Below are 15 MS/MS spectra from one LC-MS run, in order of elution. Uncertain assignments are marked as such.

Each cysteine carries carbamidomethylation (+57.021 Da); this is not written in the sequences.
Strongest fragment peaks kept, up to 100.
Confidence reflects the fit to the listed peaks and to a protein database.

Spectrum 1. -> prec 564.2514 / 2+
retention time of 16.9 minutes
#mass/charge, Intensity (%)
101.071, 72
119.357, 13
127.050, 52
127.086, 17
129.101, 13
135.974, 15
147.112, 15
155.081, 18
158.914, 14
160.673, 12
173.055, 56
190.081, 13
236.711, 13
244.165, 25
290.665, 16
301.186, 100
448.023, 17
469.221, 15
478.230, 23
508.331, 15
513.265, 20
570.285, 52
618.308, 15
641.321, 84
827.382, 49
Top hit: GDQGEAGPDGPK [high, 99%]
Protein's organism: Brugia malayi
Neutral mass: 1126.488 Da
Peak annotations:
101.071 imm. Q
127.086 int(GP-CO)
129.101 y1-H2O
147.112 y1
155.081 int(GP)
173.055 b2
244.165 y2
301.186 y3
469.221 y10-H2O++
478.230 y10++
513.265 y5
570.285 y6
641.321 y7
827.382 y9

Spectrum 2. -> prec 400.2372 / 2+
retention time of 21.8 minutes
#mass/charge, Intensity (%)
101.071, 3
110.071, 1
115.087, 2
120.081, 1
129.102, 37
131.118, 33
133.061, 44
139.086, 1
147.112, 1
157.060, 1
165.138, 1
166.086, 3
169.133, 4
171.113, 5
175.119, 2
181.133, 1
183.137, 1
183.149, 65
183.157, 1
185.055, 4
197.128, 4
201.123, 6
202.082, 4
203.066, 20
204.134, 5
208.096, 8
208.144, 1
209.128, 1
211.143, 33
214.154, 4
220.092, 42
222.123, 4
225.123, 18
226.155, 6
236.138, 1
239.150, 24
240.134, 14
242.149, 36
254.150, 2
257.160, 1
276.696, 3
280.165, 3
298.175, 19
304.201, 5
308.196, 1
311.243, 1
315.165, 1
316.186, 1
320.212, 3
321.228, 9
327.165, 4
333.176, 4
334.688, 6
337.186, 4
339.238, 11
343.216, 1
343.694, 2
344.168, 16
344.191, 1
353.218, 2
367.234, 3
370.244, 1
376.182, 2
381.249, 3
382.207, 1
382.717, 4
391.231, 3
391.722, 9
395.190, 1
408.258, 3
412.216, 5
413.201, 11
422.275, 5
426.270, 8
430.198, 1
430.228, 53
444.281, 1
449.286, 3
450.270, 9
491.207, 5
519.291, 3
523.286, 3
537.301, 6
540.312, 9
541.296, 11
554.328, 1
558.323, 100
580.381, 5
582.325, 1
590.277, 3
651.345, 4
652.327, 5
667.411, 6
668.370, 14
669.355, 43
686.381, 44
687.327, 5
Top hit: IQKPISN [high, 99%]
Protein's organism: Brugia malayi
Neutral mass: 798.460 Da
Peak annotations:
101.071 imm. Q
133.061 y1
183.149 int(PI-CO)
201.123 int(IS)
202.082 y2-H2O
203.066 y2-NH3
211.143 int(PI)
214.154 a2
220.092 y2
225.123 b2-NH3
226.155 int(KP)
242.149 b2
257.160 int(QK)
280.165 int(PIS-H2O)
298.175 int(PIS)
315.165 y3-H2O
333.176 y3
334.688 y6-H2O++
339.238 int(KPI)
343.694 y6++
353.218 b3-NH3
370.244 b3
391.231 precursor-H2O++
391.722 precursor-NH3++
412.216 y4-H2O
413.201 y4-NH3
426.270 int(KPIS)
430.228 y4
449.286 b4-H2O
450.270 b4-NH3
540.312 y5-H2O
541.296 y5-NH3
558.323 y5
580.381 b5
667.411 b6
668.370 y6-H2O
669.355 y6-NH3
686.381 y6

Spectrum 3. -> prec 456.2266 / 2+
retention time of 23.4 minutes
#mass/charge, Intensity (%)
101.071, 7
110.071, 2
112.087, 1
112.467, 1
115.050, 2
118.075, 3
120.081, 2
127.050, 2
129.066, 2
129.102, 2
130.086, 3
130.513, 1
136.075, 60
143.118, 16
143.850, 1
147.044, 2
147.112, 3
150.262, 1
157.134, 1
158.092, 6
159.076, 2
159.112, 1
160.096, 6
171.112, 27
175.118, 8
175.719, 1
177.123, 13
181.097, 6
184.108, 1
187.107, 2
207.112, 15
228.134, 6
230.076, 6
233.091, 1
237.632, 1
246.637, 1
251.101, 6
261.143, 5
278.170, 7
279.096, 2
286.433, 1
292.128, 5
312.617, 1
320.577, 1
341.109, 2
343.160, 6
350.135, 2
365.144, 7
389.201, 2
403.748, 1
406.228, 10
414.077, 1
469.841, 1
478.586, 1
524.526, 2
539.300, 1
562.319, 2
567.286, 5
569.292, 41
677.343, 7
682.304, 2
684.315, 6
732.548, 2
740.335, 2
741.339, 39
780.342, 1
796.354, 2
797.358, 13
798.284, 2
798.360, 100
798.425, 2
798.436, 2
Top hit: LGGDYQTR isolated at M+2 [fairly high, 95%]
Neutral mass: 910.439 Da (M+2 peak)
Peak annotations:
101.071 imm. Q
112.087 imm. R-NH3
136.075 imm. Y
143.118 a2
158.092 y1-NH3
171.112 b2
175.118 y1
228.134 b3
230.076 int(GGD)
343.160 b4
567.286 y4
796.354 y7
797.358 y7 isotope
798.360 y7 2nd isotope

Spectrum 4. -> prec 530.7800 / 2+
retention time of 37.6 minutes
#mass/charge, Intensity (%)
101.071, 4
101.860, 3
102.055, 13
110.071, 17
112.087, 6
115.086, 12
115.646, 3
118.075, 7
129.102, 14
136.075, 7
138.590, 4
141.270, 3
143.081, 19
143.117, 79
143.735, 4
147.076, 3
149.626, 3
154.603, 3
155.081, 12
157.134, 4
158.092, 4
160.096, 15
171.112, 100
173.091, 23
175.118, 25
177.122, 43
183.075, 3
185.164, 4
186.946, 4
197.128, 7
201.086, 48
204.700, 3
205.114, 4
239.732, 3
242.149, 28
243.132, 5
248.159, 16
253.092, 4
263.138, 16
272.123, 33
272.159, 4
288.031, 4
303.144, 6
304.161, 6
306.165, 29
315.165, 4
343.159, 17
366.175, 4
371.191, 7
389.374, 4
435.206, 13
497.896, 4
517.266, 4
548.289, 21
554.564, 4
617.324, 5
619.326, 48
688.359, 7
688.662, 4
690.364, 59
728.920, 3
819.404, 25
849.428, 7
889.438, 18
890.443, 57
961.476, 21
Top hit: VAAEAAIEER isolated at M+2 [high, 99%]
Neutral mass: 1059.545 Da (M+2 peak)
Peak annotations:
102.055 imm. E
112.087 imm. R-NH3
143.117 a2
158.092 y1-NH3
171.112 b2
175.118 y1
242.149 b3
272.123 int(AAE)
304.161 y2
343.159 int(AAEA)
371.191 b4
617.324 y5
688.359 y6

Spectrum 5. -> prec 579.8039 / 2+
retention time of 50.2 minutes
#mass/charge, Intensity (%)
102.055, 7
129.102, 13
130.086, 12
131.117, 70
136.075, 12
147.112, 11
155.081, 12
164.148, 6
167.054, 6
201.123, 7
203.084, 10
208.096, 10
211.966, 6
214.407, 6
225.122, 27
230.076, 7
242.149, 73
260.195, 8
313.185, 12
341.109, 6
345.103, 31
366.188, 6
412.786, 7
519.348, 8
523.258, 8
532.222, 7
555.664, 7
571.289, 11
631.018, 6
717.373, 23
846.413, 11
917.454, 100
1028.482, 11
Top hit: LQAENN(+0.98)DLLK [low, 50%]; or LQAEN(+0.98)NDLLK [low, 45%]
The fragments leave the site open.
Neutral mass: 1157.593 Da
Peak annotations (first sequence):
102.055 imm. E
129.102 y1-H2O
130.086 y1-NH3
147.112 y1
225.122 b2-NH3
230.076 int(NN(+0.98))
242.149 b2
260.195 y2
313.185 b3
345.103 int(NN(+0.98)D)
523.258 y9++
571.289 precursor-NH3++
717.373 y6
846.413 y7
917.454 y8
1028.482 y9-NH3

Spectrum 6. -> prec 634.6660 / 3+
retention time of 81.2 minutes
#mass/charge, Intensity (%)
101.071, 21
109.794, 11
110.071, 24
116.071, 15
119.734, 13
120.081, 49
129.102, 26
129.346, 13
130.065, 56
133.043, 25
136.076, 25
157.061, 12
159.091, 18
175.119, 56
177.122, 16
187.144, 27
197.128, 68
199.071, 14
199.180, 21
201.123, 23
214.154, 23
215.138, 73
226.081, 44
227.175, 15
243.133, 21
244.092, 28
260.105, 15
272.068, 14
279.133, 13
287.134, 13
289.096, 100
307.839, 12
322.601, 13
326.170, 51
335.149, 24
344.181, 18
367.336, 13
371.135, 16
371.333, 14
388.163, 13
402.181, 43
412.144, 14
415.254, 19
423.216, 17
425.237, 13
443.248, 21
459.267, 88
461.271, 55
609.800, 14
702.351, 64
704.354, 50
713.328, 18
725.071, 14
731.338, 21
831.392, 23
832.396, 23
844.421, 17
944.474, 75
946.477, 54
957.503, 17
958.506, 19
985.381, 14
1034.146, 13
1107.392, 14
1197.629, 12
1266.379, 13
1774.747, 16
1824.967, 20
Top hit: LTEVCQIIIENEGVQR isolated at M+1 [high, 99%]
Protein's organism: Brugia malayi
Neutral mass: 1900.976 Da (M+1 peak)
Peak annotations:
101.071 imm. Q
133.043 imm. C(cam)
175.119 y1
187.144 a2
197.128 b2-H2O
215.138 b2
326.170 b3-H2O
344.181 b3
388.163 int(VCQ)
402.181 int(CQI)
415.254 a4
425.237 b4-H2O
443.248 b4
459.267 y4
702.351 y6
713.328 b6-H2O
731.338 b6
831.392 y7
832.396 y7 isotope
844.421 b7
944.474 y8
957.503 b8
958.506 b8 isotope

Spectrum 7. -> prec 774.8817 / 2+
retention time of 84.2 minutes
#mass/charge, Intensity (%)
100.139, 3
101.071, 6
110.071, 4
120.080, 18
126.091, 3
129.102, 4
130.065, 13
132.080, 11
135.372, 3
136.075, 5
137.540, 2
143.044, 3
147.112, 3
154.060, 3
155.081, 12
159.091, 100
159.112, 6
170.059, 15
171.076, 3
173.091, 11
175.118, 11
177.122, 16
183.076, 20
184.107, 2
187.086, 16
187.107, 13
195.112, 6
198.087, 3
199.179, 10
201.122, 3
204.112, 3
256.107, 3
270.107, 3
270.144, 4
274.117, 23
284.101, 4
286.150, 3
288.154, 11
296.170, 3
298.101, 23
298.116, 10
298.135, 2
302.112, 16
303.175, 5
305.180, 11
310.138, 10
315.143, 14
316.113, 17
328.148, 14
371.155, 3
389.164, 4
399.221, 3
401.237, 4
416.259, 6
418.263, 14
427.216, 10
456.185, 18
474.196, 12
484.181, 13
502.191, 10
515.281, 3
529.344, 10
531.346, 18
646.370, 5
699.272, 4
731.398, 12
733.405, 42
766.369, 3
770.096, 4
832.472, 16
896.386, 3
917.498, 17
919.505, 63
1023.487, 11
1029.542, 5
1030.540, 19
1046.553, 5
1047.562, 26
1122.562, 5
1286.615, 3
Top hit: EADWQSVSDIIQR isolated at M+2 [high, 99%]
Neutral mass: 1547.749 Da (M+2 peak)
Peak annotations:
101.071 imm. Q
159.091 imm. W
173.091 a2
175.118 y1
183.076 b2-H2O
286.150 y2-NH3
298.101 b3-H2O
303.175 y2
316.113 b3
389.164 int(SVSD)
416.259 y3
474.196 a4
484.181 b4-H2O
502.191 b4
529.344 y4
699.272 b6-H2O
731.398 y6
917.498 y8

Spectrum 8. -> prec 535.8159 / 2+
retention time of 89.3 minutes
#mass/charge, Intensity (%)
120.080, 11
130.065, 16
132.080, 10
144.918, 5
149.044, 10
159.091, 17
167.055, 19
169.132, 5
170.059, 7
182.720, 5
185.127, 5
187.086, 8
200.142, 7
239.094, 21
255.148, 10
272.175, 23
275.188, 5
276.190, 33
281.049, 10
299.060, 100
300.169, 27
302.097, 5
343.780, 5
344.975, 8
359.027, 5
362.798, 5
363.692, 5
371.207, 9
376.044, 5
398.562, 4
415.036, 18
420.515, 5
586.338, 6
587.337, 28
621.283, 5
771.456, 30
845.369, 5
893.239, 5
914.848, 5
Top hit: no reliable match
Neutral mass: 1069.617 Da

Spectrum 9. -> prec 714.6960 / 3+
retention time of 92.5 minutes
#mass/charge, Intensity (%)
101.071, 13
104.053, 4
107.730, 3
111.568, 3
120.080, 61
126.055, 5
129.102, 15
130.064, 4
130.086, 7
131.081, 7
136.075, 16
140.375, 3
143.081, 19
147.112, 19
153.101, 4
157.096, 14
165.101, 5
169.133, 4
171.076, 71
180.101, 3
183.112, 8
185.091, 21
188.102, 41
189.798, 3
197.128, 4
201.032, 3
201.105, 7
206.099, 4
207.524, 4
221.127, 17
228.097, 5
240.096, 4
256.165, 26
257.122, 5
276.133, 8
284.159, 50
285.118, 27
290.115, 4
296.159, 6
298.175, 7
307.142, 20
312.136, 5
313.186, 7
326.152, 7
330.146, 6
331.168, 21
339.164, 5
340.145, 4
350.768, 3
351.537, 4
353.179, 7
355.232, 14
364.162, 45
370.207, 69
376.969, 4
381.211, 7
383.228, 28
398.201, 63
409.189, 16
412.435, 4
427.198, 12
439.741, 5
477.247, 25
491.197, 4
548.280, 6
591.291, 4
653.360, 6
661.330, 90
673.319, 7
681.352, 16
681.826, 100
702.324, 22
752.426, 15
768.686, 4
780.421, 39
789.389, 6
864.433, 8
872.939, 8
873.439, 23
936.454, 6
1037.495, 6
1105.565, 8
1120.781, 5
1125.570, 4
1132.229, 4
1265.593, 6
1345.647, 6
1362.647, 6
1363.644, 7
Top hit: GGP(+15.99)GLP(+15.99)GIVPPMTFQP(+15.99)AIGCK [medium, 70%]
Neutral mass: 2141.066 Da
Peak annotations:
101.071 imm. Q
104.053 imm. M
120.080 imm. F
129.102 y1-H2O
130.086 y1-NH3
143.081 int(GP(+15.99)-CO)
147.112 y1
157.096 int(P(+15.99)A-CO)
169.133 int(VP-CO)
171.076 int(GP(+15.99))
185.091 int(P(+15.99)A)
197.128 int(VP)
228.097 b3
257.122 a4
276.133 int(FQ)
284.159 int(P(+15.99)GL)
285.118 b4
290.115 y2-NH3
298.175 int(P(+15.99)AI)
307.142 y2
312.136 int(PMT-H2O)
326.152 int(PPM)
330.146 int(PMT)
331.168 y6++
364.162 y3
370.207 a5
383.228 int(P(+15.99)GIV)
398.201 b5
427.198 int(PPMT)
477.247 y4
548.280 y5
653.360 a8
661.330 y6
673.319 y12-NH3++
681.352 b8
681.826 y12++
702.324 int(PPMTFQ)
752.426 a9
780.421 b9
789.389 y7
872.939 y16++
936.454 y8
1037.495 y9
1105.565 b12
1265.593 y11
1362.647 y12
1363.644 y12 isotope

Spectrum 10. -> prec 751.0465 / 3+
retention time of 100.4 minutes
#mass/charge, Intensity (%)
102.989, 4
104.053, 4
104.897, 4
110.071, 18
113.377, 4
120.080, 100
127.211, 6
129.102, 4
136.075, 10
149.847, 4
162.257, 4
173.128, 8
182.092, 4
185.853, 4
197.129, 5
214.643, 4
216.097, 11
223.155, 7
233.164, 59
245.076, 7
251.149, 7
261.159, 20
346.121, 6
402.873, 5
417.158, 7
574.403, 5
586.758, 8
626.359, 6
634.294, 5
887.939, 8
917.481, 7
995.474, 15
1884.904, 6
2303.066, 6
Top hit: FLNTDEAIAMGAVYQAAHLSK isolated at M+1 [low, 60%]
Neutral mass: 2250.118 Da (M+1 peak)
Peak annotations:
104.053 imm. M
110.071 imm. H
120.080 imm. F
129.102 y1-H2O
136.075 imm. Y
216.097 int(NT)
223.155 int(HL-CO)
233.164 a2
245.076 int(DE)
251.149 int(HL)
261.159 b2
346.121 int(TDE)
417.158 int(TDEA)
626.359 y6
887.939 y17++
917.481 y8
995.474 y19++

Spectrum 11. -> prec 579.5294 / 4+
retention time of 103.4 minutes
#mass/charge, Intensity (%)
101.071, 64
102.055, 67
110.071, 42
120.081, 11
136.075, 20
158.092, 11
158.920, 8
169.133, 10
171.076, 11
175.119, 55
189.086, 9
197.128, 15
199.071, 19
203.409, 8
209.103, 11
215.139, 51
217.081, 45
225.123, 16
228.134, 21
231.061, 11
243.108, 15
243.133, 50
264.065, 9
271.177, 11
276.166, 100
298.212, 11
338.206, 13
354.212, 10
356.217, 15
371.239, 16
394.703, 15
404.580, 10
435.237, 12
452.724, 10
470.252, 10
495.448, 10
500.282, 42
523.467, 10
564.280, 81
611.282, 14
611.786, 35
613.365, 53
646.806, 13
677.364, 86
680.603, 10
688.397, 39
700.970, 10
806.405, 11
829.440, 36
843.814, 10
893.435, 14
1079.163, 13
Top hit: INQWQHAIDDAQSELEM(+15.99)LR isolated at M+2 [high, 99%]
Protein's organism: Brugia malayi
Neutral mass: 2314.088 Da (M+2 peak)
Peak annotations:
101.071 imm. Q
102.055 imm. E
110.071 imm. H
158.092 y1-NH3
175.119 y1
228.134 b2
271.177 y2-NH3
371.239 y3-CH4SO
394.703 y6-H2O++
435.237 y3
500.282 y4-CH4SO
564.280 y4
611.282 b10++
611.786 b10++ isotope
613.365 y5-CH4SO
646.806 b11++
677.364 y5
806.405 y6
829.440 y7-CH4SO
893.435 y7

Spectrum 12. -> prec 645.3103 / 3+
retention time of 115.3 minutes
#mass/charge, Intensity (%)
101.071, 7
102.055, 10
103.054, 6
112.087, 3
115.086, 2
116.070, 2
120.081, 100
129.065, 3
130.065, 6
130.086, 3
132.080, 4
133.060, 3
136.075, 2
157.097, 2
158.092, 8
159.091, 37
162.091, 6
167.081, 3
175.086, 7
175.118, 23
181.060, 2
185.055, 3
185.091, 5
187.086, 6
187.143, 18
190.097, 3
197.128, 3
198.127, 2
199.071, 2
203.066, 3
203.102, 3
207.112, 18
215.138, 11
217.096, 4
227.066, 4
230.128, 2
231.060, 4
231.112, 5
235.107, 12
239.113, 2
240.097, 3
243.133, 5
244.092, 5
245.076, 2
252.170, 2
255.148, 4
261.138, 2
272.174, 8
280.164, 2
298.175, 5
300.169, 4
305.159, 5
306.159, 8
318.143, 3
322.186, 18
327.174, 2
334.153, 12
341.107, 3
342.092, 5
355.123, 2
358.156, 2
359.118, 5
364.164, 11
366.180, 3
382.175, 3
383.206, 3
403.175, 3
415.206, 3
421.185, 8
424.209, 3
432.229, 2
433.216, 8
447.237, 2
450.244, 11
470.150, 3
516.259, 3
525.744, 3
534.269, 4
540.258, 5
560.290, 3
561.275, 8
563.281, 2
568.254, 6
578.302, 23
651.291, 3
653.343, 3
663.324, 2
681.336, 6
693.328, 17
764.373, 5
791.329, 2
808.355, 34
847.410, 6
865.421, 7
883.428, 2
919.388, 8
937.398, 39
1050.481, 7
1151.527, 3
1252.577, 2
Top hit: FSFWLTTIEDDQQFR isolated at M+1 [high, 99%]
Protein's organism: Brugia malayi
Neutral mass: 1932.909 Da (M+1 peak)
Peak annotations:
101.071 imm. Q
102.055 imm. E
112.087 imm. R-NH3
120.081 imm. F
158.092 y1-NH3
159.091 imm. W
175.118 y1
185.091 int(TT-H2O)
187.143 int(LT-CO)
197.128 int(LT-H2O)
203.066 int(DD-CO)
203.102 int(TT)
207.112 a2
215.138 int(LT)
217.096 b2-H2O
227.066 int(ED-H2O)
231.060 int(DD)
235.107 b2
243.133 int(IE)
244.092 int(DQ)
245.076 int(ED)
272.174 int(WL-CO)
300.169 int(WL)
305.159 y2-NH3
306.159 int(FW-CO)
322.186 y2
334.153 int(FW)
358.156 int(IED)
359.118 int(DDQ)
364.164 b3-H2O
382.175 b3
403.175 int(SFW-H2O)
421.185 int(SFW)
433.216 y3-NH3
447.237 int(FWL)
450.244 y3
525.744 y8++
534.269 int(SFWL)
540.258 a4
560.290 y4-H2O
561.275 y4-NH3
568.254 b4
578.302 y4
653.343 a5
663.324 b5-H2O
681.336 b5
693.328 y5
764.373 b6-H2O
791.329 y6-NH3
808.355 y6
865.421 b7-H2O
883.428 b7
919.388 y7-H2O
937.398 y7
1050.481 y8
1151.527 y9
1252.577 y10

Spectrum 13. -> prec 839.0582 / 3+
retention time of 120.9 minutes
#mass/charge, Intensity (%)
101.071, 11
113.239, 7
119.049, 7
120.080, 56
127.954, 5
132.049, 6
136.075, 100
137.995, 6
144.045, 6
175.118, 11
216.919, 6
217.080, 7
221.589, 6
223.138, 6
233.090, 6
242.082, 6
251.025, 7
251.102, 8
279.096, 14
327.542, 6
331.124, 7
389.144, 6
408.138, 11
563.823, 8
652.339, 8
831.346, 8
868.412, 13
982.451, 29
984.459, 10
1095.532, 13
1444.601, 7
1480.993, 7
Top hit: YDEFFQAYQNLLNSENYVTR isolated at M+1 [fairly high, 90%]
Protein's organism: Brugia malayi
Neutral mass: 2514.153 Da (M+1 peak)
Peak annotations:
101.071 imm. Q
120.080 imm. F
136.075 imm. Y
175.118 y1
217.080 int(SE)
251.102 a2
279.096 b2
331.124 int(NSE)
408.138 b3
652.339 y5
868.412 y7
982.451 y8
1095.532 y9

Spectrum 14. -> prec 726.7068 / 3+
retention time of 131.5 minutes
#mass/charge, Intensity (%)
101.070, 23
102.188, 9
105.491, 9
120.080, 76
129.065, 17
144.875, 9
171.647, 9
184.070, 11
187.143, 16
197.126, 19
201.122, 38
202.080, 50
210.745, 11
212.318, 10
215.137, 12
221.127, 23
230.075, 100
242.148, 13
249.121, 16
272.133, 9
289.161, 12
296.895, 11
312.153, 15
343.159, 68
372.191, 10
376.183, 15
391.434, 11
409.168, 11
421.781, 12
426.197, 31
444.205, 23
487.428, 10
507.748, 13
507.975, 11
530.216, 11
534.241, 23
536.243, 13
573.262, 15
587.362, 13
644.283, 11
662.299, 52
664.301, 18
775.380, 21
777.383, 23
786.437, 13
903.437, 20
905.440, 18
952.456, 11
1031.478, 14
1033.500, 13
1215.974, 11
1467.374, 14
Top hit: NDLTFLDLTLQQIQNMNR isolated at M+1 [high, 99%]
Protein's organism: Brugia malayi
Neutral mass: 2177.099 Da (M+1 peak)
Peak annotations:
101.070 imm. Q
120.080 imm. F
187.143 int(LT-CO)
197.126 int(LT-H2O)
202.080 a2
215.137 int(LT)
221.127 int(TF-CO)
230.075 b2
242.148 int(LQ)
249.121 int(TF)
272.133 y2-NH3
289.161 y2
343.159 b3
376.183 int(FLD)
426.197 b4-H2O
444.205 b4
534.241 y4
573.262 b5-H2O
662.299 y5
775.380 y6
903.437 y7

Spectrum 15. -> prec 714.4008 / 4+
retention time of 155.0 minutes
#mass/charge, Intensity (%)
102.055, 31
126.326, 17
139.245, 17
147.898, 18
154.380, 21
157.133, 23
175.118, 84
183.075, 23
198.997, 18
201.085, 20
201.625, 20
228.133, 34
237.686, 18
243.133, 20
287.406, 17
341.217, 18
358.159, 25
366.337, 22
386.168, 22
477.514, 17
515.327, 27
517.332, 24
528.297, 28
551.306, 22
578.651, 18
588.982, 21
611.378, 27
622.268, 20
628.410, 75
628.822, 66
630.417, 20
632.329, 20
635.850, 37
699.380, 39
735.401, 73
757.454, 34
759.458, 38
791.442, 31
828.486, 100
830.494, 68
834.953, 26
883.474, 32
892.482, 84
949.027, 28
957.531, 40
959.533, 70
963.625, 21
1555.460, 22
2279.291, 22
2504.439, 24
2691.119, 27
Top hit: LSDRDKIDELLVALSNIEAEINLLR isolated at M+2 [fairly high, 85%]
Protein's organism: Brugia malayi
Neutral mass: 2853.574 Da (M+2 peak)
Peak annotations:
102.055 imm. E
175.118 y1
341.217 int(INL)
358.159 int(IDE)
515.327 y4
611.378 y5-NH3
628.410 y5
699.380 b12++
757.454 y6
791.442 b14++
828.486 y7
834.953 b15++
957.531 y8

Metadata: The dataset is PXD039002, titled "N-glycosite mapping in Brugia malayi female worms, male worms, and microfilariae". Organism(s): Brugia malayi. Sample details: material: whole worms; time: adult female; treatment: PNGase F deglycosylation in 18O water; extract: total tryptic peptides (no enrichment). The digestion used trypsin. MS/MS on Q Exactive, fragmentation by HCD.